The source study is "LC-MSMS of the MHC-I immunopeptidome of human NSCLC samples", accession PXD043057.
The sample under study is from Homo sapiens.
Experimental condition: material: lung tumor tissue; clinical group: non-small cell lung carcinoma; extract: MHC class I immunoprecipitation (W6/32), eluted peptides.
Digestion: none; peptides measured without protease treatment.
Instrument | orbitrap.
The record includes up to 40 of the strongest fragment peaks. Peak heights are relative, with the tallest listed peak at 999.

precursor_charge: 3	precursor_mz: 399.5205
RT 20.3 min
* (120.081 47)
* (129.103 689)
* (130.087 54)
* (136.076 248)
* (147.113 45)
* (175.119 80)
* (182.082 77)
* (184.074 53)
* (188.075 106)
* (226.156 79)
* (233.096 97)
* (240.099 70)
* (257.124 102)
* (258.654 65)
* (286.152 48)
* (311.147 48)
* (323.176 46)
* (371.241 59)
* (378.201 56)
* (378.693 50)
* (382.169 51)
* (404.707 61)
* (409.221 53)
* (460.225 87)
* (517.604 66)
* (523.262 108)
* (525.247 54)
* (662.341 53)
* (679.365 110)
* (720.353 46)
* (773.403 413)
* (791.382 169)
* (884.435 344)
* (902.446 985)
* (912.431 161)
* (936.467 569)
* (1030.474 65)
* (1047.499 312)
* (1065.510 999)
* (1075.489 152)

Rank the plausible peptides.
MEQERNARY (confident, 99%)

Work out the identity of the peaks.
| m/z | ion |
|---|---|
| 182.082 | y1 |
| 409.221 | y3 |
| 523.262 | y4 |
| 679.365 | y5 |
| 404.707 | y6 2+ |
| 936.467 | y7 |
| 1065.510 | y8 |
| 662.341 | y5-NH3 |
| 791.382 | y6-NH3 |
| 460.225 | y7-NH3 2+ |
| 1047.499 | y8-H2O |
| 233.096 | a2 |
| 286.152 | int(ER) |
| 136.076 | immonium Y |

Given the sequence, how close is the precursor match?
Calc. m/z 399.5207, error -0.6 ppm.

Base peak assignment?
The peak at m/z 1065.510 is the ion y8, which here means the last 8 residues (EQERNARY), charge 1+.